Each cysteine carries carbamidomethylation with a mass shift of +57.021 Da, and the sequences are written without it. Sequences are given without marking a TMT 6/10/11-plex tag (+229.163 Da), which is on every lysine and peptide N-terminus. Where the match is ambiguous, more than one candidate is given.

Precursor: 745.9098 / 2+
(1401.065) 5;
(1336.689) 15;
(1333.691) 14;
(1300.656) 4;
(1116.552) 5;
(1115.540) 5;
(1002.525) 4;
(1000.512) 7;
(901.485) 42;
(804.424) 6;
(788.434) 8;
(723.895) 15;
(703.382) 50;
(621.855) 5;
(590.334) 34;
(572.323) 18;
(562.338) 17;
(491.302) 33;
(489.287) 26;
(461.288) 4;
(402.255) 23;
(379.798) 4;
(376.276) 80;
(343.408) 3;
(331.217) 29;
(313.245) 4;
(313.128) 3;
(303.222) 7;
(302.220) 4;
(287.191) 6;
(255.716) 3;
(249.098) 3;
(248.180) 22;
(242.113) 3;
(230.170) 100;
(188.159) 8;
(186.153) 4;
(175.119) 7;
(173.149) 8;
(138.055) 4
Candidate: TASTPTPDDK
Confidence in the match: 0.99
Modifications: only the fixed ones; Molecular formula: C58[13C]8H109N13[15N]2O23; Precursor mass error: +1.4 ppm; Protein match: Carboxypeptidase N catalytic chain (CPN1, P15169); Residues: 240-249; Protein's organism: Homo sapiens; Measured neutral mass: 1489.805 Da
Peak assignments: {"230.170": "cleaved tag", "303.222": "a1+", "331.217": "b1+", "376.276": "y1+", "402.255": "b2+", "461.288": "a3+", "489.287": "b3+", "491.302": "y2+", "562.338": "a4+", "572.323": "b4-H2O+", "590.334": "b4+", "703.382": "y4+", "788.434": "b6+", "804.424": "y5+", "901.485": "y6+", "1000.512": "b8+", "1002.525": "y7+", "1115.540": "b9+", "1116.552": "b9+ 13C"}

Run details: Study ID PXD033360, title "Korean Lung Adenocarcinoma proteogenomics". The sample material stems from Homo sapiens. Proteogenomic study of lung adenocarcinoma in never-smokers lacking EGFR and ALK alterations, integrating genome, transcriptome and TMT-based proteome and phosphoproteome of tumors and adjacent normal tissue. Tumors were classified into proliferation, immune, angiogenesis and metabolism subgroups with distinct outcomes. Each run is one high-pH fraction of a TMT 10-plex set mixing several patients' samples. Conditions of this sample: material: lung tissue; clinical group: never-smoker lung adenocarcinoma without EGFR or ALK alteration; extract: tryptic peptides, high-pH reversed-phase fraction, global proteome; fraction: 1. Enzyme: trypsin. Spectra were acquired by HCD fragmentation; the instrument was Q Exactive.